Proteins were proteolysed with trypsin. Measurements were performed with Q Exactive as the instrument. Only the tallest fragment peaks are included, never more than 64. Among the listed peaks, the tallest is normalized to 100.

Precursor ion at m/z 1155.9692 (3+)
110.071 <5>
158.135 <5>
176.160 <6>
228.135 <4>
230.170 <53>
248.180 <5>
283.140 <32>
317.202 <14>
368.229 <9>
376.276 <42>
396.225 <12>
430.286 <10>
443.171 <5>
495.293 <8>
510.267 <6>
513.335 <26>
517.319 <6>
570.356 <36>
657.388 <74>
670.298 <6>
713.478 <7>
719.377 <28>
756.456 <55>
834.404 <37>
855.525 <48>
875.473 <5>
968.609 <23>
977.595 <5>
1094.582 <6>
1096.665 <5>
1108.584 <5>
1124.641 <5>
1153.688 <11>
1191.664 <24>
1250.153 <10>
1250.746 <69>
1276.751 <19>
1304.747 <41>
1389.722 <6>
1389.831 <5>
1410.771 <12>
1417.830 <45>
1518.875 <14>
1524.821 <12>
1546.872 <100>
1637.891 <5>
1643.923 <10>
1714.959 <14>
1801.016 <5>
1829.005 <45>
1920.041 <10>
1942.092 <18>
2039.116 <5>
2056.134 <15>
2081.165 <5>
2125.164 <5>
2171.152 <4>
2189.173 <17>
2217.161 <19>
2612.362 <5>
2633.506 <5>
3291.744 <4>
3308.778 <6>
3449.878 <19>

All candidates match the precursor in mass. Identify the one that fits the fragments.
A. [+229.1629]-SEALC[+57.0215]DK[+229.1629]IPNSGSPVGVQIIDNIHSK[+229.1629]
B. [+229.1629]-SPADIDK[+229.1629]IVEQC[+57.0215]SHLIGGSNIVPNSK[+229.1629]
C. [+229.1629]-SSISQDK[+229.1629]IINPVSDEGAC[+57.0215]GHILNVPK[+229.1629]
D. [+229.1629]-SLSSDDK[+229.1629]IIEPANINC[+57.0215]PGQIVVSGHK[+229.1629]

D - [+229.1629]-SLSSDDK[+229.1629]IIEPANINC[+57.0215]PGQIVVSGHK[+229.1629]. b and y ions that find a matching peak: 2 for A, 2 for B, 3 for C and 29 for D.

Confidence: 0.99
Labelled peaks:
  110.071 immonium H
  228.135 int(NI)
  230.170 cleaved tag
  283.140 int(PAN)
  317.202 b1
  376.276 y1
  396.225 int(PANI)
  430.286 b2
  443.171 int(C[+57.0215]PGQ)
  495.293 int(PGQIV)
  510.267 int(PANIN)
  513.335 y2
  517.319 b3
  570.356 y3
  657.388 y4
  670.298 int(PANINC[+57.0215])
  713.478 int(K[+229.1629]IIE)
  719.377 b5
  756.456 y5
  834.404 b6
  855.525 y6
  968.609 y7
  1096.665 y8
  1108.584 b16++
  1153.688 y9
  1191.664 b7
  1250.746 y10
  1276.751 a8
  1304.747 b8
  1389.831 a9
  1410.771 y11
  1417.830 b9
  1518.875 a10
  1524.821 y12
  1546.872 b10
  1637.891 y13
  1643.923 b11
  1714.959 b12
  1801.016 a13
  1829.005 b13
  1920.041 y16
  1942.092 b14
  2039.116 b15-NH3
  2056.134 b15